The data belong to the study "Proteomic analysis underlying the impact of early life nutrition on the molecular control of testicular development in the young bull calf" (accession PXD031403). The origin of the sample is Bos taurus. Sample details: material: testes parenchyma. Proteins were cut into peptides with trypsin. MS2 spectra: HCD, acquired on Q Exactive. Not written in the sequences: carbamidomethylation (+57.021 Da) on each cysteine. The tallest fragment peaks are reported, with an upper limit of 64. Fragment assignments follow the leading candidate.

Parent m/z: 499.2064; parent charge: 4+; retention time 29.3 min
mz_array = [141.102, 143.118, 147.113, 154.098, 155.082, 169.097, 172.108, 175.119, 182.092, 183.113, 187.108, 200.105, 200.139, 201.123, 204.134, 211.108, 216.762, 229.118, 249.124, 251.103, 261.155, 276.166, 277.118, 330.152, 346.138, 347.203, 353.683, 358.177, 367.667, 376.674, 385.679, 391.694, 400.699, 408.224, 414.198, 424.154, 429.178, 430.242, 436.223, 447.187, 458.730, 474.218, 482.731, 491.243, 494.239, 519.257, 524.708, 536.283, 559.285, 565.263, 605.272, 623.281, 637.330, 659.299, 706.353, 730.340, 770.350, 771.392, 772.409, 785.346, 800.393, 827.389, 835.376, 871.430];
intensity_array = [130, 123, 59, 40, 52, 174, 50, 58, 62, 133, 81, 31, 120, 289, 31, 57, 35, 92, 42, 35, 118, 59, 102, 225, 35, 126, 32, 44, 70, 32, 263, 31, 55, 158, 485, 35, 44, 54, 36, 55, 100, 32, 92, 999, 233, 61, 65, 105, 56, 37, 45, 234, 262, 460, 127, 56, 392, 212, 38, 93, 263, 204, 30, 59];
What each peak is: y_1 +K at 147.11, y_4 +AMS at 436.22, y_5 +E at 565.26, b_10²⁺ at 524.71
Interpretation: NHGESSHSPDMSYEAMSK
Reliability: possible
Further peaks fit a co-eluting peptide: EVFEM[+15.9949]ATR, charge 2, m/z 499.73; its peaks: y_1 at 175.12, b_2 at 229.12, y_2 at 276.17, y_3 at 347.20, y_4 at 494.24, y_5 at 623.28, y_6 at 770.35